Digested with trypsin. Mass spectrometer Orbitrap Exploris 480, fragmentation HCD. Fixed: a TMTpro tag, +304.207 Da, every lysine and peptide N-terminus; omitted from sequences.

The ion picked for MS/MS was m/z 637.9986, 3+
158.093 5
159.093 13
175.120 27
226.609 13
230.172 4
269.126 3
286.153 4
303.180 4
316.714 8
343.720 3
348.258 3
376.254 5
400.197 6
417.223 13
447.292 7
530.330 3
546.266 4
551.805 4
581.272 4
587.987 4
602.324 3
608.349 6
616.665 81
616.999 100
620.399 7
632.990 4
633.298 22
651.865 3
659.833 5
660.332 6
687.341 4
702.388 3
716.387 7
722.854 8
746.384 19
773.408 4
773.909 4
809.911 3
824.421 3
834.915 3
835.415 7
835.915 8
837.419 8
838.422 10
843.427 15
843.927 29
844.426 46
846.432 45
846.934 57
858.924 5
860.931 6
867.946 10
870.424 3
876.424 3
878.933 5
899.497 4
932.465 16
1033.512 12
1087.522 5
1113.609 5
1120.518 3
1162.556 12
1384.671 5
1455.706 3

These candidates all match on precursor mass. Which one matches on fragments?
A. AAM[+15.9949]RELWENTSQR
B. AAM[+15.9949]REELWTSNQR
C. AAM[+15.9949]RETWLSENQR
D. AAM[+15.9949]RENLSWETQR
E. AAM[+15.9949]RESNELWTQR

AAM[+15.9949]RETWLSENQR, candidate C. Series b and y, matched ions: 7 for A, 8 for B, 12 for C, 7 for D and 7 for E.

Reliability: 99%
Labelled peaks: y1-NH3 (158.093), imm(W) (159.093), y1 (175.120), y2-NH3 (286.153), y2 (303.180), a1 (348.258), b1 (376.254), y3-NH3 (400.197), y3 (417.223), b2 (447.292), b3-CH4SO (530.330), y4 (546.266), precursor-CH4SO(3+) (616.665), precursor-CH4SO(3+) M+1 (616.999), y5 (633.298), y10(2+) (659.833), y10(2+) M+1 (660.332), y6 (746.384), b12-NH3(2+) (860.931), y7 (932.465), y8 (1033.512), y9 (1162.556)